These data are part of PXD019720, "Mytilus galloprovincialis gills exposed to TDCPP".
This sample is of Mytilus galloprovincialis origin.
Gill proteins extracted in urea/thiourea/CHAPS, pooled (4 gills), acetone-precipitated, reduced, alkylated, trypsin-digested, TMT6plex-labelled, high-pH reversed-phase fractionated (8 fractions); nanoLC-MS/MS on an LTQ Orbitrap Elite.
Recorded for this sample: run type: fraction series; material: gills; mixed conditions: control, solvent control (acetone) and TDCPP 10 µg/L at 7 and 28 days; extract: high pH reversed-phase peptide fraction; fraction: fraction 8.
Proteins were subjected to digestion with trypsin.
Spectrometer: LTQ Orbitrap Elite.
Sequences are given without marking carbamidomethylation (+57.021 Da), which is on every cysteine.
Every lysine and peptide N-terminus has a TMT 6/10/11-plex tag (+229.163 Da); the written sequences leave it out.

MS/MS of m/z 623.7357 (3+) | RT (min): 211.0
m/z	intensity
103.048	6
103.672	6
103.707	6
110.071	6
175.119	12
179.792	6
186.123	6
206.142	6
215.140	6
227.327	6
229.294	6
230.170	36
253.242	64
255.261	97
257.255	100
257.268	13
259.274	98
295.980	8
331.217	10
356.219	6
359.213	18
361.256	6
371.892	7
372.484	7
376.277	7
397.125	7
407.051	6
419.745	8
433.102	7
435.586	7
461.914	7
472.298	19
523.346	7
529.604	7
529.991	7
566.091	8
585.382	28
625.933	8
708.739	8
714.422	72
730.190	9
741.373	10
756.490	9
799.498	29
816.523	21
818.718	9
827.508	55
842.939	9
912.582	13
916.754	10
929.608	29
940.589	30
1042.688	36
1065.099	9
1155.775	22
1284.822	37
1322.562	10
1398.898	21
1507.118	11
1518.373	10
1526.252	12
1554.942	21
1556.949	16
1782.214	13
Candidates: {"EILEILINGLKR": 0.99}
Mods: only the fixed ones; Formula: C80[13C]8H155N19[15N]2O22; Theoretical neutral mass: 1868.1865 Da; Intensity explained: 39%; Bond coverage: 8 of 11; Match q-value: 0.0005; Source protein: glutamine--fructose-6-phosphate transaminase (isomerizing) (MGAL_10B057027, A0A8B6ETS8); Species: Mytilus galloprovincialis; Measured neutral mass: 1868.185 Da; Residues whose order the peaks leave open: N8-K11
Assigned peaks: 175.119: y1; 230.170: intact tag; 331.217: a1; 356.219: internal ILE; 359.213: b1; 472.298: b2; 585.382: b3; 714.422: b4; 799.498: y5-NH3; 816.523: y5; 827.508: b5; 912.582: y6-NH3; 929.608: y6; 940.589: b6; 1042.688: y7; 1155.775: y8; 1284.822: y9